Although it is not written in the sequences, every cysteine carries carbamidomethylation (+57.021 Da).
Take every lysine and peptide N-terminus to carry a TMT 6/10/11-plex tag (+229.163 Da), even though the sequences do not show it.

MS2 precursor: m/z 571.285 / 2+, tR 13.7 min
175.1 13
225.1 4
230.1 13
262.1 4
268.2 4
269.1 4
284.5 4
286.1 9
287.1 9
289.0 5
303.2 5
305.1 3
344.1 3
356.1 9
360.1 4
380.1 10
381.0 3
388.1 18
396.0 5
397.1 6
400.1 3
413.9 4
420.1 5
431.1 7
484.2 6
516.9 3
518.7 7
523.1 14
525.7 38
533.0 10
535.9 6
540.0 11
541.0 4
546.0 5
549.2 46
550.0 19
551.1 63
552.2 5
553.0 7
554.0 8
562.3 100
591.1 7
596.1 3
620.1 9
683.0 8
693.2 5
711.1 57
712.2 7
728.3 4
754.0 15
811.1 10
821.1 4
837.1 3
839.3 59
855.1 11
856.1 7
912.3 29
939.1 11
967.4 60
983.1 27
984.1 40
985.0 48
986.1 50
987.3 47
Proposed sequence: GTYCQQR
Confidence: 0.99
Mods: only the fixed ones; Cleavages seen: 6 of 6; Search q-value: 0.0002; Precursor neutral mass: 1140.555 Da
What each peak is: y1 (175.1) | y2-NH3 (286.1) | y2 (303.2) | a2 (360.1) | b2 (388.1) | y3 (431.1) | a3 (523.1) | b3-H2O (533.0) | b3 (551.1) | b3 13C (552.2) | p-H2O(2+) (562.3) | y4 (591.1) | b4-H2O (693.2) | b4 (711.1) | b4 13C (712.2) | y5 (754.0) | y6-H2O (837.1) | b5 (839.3) | y6 (855.1) | y6 13C (856.1) | b6 (967.4)

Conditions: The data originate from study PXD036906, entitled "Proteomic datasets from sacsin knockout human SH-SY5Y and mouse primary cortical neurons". Organism of origin: Mus musculus. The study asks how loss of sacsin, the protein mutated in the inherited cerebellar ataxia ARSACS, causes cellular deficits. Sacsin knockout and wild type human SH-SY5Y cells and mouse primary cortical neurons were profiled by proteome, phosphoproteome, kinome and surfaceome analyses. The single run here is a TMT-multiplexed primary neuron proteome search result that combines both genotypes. The proteins underwent trypsin digestion. Fragmentation was carried out by CID. Fragment m/z values are accurate only to about 0.5.